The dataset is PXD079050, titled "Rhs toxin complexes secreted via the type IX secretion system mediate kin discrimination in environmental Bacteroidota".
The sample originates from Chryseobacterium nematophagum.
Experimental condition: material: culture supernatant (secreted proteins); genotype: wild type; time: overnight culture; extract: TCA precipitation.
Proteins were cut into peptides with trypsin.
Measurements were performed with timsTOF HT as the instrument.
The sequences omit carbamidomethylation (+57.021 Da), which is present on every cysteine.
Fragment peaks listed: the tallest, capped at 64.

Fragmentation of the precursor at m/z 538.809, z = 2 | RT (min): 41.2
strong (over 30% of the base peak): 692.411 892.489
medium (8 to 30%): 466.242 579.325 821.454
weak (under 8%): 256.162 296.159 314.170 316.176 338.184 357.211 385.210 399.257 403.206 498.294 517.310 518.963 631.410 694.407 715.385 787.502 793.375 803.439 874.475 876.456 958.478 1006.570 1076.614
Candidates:
#1 AIAQ[Deamidated]LLQYR (firm, 99%)
PTMs: deamidation on Q4 | Elemental formula: C49H81N13O14 | Calculated mass: 1075.6026 Da | Share of listed intensity explained: 89% | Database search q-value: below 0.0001 | Order taken from the database: A1-I2, Y8-R9
Peak labels:
y2: 338.184
y3: 466.242
y4: 579.325
y5: 692.411
y6: 821.454
y7: 892.489
b3: 256.162
b4: 385.210
b5: 498.294
a4: 357.211
precursor: 1076.614
int(IAQ[Deamidated]): 314.170